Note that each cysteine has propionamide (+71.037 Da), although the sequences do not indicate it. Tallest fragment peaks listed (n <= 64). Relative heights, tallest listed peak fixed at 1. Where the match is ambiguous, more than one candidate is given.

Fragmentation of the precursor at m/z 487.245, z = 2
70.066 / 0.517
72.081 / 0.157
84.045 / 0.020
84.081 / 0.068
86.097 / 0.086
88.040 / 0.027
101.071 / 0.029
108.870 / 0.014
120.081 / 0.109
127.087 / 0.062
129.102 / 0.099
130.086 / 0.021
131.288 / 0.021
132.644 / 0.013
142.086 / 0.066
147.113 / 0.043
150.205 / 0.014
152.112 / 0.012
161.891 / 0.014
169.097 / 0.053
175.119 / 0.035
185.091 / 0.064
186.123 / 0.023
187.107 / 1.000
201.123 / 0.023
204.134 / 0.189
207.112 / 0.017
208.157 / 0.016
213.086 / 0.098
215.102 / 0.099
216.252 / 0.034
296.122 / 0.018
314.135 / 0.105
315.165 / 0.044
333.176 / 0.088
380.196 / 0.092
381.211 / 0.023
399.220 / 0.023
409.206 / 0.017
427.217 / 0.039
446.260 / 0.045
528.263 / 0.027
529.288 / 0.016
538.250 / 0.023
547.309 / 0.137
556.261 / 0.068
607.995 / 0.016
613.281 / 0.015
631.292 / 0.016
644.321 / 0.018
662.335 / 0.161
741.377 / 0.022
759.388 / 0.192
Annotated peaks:
- 147.113: y1
- 204.134: y2
- 333.176: y3
- 446.260: y4
- 547.309: y5
- 662.335: y6
- 759.388: y7
- 380.196: y7++
- 215.102: b2
- 129.102: y1-H2O
- 130.086: y1-NH3
- 186.123: y2-H2O
- 315.165: y3-H2O
- 644.321: y6-H2O
- 741.377: y7-H2O
- 88.040: a1
- 187.107: a2
- 185.091: PD-CO internal
- 213.086: PD internal
- 296.122: PDT-H2O internal
- 314.135: PDT internal
- 427.217: PDTL internal
- 556.261: PDTLE internal
- 613.281: PDTLEG internal
- 70.066: immonium P
- 72.081: immonium V
- 84.045: immonium E-H2O
- 84.081: immonium K-NH3
- 86.097: immonium L/I
Proposed peptide: DVPDTLEGK
Certainty: 99%
Other contenders: nothing close
PTMs: none
Formula: C41H68N10O17
Monoisotopic mass: 972.4764 Da
Share of listed intensity explained: 84%
Backbone bonds with an ion: 7 of 8
Residues the ladder does not order: D1-V2

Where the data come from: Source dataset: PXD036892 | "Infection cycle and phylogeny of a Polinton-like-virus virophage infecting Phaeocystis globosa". Proteins were cut into peptides with trypsin. Precursor fragmentation: HCD.